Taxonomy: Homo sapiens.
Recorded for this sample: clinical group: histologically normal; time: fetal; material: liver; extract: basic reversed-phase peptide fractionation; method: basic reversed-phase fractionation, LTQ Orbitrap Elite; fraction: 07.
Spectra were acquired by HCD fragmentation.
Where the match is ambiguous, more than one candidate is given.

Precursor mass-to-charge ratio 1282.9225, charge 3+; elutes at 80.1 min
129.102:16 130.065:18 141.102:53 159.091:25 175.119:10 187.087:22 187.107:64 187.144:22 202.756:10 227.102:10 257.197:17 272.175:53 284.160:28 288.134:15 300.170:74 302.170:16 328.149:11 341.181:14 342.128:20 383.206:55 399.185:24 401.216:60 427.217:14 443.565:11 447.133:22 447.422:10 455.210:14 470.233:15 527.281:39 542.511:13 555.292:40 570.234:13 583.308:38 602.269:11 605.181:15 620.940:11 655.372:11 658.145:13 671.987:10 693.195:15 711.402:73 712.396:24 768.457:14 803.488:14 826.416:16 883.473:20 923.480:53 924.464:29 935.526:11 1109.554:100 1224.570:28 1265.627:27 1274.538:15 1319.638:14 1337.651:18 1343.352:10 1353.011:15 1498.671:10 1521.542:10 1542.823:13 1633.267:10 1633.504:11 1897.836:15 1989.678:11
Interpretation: LWTLSANDMEDDSMDLIDSDELLDPEDLKKPDPA
P(correct): 0.90
Modified residues: none
Elemental formula: C164H256N38O64S2
Error: +1.8 ppm
Bonds covered: 9 of 33
Precursor neutral mass: 3845.746 Da
Fragment annotation:
- y2 +PA, 187.11
- y4 +PD, 399.19
- y5 +K, 527.28
- y6 +K, 655.37
- y7 +L, 768.46
- y8 +D, 883.47
- y10^2+ +PE, 555.29
- b2 +LW, 300.17
- b3 +T, 401.22
- b3-18, 383.21
- a2, 272.18
- internal TLS-18, 284.16
- internal TLS, 302.17
- internal KPD, 341.18
- internal DPE, 342.13
- internal EDDS, 447.13
- internal LDPE, 455.21
- internal PEDLK, 583.31
- internal PEDLKK, 711.40
- immonium W, 159.09